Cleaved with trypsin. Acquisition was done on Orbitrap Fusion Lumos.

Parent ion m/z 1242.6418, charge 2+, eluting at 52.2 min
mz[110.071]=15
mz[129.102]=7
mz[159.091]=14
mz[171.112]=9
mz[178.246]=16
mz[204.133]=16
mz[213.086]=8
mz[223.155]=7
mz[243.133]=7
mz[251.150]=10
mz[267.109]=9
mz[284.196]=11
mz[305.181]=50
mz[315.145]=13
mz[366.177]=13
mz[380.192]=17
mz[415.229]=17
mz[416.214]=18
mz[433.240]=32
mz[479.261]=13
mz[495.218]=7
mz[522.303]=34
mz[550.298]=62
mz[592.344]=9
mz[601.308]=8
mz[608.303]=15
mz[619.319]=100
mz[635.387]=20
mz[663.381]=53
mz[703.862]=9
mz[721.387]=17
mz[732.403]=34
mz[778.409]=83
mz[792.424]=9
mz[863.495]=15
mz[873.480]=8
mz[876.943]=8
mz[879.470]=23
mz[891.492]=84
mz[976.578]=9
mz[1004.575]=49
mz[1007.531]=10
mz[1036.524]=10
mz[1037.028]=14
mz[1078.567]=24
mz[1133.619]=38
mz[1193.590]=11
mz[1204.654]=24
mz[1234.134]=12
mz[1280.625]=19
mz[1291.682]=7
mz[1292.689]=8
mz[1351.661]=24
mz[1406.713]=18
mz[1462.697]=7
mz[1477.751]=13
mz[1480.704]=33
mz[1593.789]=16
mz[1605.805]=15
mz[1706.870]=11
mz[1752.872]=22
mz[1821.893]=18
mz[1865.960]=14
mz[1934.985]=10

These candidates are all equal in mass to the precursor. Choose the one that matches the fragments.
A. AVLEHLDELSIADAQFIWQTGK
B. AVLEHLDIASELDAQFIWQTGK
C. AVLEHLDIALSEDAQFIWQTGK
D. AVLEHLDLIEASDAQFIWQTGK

D fits best. Matched b and y ions: 26 for A, 28 for B, 28 for C and 34 for D.

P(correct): 0.99
Peak identities: H immonium (110.071) | y1-H2O (129.102) | W immonium (159.091) | b2 (171.112) | y2 (204.133) | HL-CO internal (223.155) | LE internal (243.133) | HL internal (251.150) | EH internal (267.109) | b3 (284.196) | y3 (305.181) | WQ internal (315.145) | HLD internal (366.177) | LEH internal (380.192) | y4-H2O (415.229) | y4-NH3 (416.214) | y4 (433.240) | VLEH internal (479.261) | EHLD internal (495.218) | a5 (522.303) | b5 (550.298) | y5-H2O (601.308) | y5 (619.319) | a6 (635.387) | b6 (663.381) | b13^2 (703.862) | y6 (732.403) | b7 (778.409) | a8 (863.495) | b8-H2O (873.480) | b16^2 (876.943) | y7 (879.470) | b8 (891.492) | a9 (976.578) | b9 (1004.575) | y8 (1007.531) | y18^2 (1036.524) | y18^2 13C (1037.028) | y9 (1078.567) | b10 (1133.619) | y10 (1193.590) | b11 (1204.654) | precursor-NH3^2 (1234.134) | y11 (1280.625) | b12 (1291.682) | b12 13C (1292.689) | y12 (1351.661) | b13 (1406.713) | y13-H2O (1462.697) | b14 (1477.751) | y13 (1480.704) | y14 (1593.789) | b15 (1605.805) | y15 (1706.870) | b16 (1752.872) | y16 (1821.893) | b17 (1865.960) | y17 (1934.985)